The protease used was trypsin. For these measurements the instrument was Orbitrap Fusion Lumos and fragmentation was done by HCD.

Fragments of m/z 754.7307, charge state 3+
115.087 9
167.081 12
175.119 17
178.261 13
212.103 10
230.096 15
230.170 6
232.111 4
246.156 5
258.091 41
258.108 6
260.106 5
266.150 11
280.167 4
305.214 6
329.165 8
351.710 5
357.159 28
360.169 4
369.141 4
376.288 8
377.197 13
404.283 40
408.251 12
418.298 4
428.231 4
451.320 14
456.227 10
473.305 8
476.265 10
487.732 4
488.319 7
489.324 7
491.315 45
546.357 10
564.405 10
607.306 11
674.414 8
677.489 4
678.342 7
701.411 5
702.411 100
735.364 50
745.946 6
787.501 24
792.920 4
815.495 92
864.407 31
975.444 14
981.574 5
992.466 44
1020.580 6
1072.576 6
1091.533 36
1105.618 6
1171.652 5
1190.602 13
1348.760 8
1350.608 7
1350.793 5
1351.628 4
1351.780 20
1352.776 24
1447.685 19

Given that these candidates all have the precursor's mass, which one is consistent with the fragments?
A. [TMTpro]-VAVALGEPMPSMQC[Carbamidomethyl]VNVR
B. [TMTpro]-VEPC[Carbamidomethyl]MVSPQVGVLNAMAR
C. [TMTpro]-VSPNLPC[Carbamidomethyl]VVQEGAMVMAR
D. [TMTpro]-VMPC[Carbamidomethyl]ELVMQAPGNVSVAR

C
Match counts for b and y ions: 2 for A, 4 for B, 18 for C and 3 for D.

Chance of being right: 99%
Explained peaks: 175.119: y1 | 212.103: int(PN) | 230.096: int(PC[Carbamidomethyl]-CO) | 232.111: int(C[Carbamidomethyl]V-CO) | 246.156: y2 | 258.091: int(PC[Carbamidomethyl]) | 258.108: int(QE) | 260.106: int(C[Carbamidomethyl]V) | 305.214: tag ion | 357.159: int(PC[Carbamidomethyl]V) | 360.169: y3-NH3 | 376.288: a1 | 377.197: y3 | 404.283: b1 | 456.227: int(PC[Carbamidomethyl]VV) | 473.305: b2-H2O | 476.265: y4 | 487.732: y9-H2O++ | 491.315: b2 | 607.306: y5 | 674.414: a4 | 678.342: y6 | 702.411: b4 | 735.364: y7 | 787.501: a5 | 815.495: b5 | 864.407: y8 | 975.444: y9-NH3 | 992.466: y9 | 1072.576: b7 | 1091.533: y10 | 1171.652: b8 | 1190.602: y11 | 1447.685: y13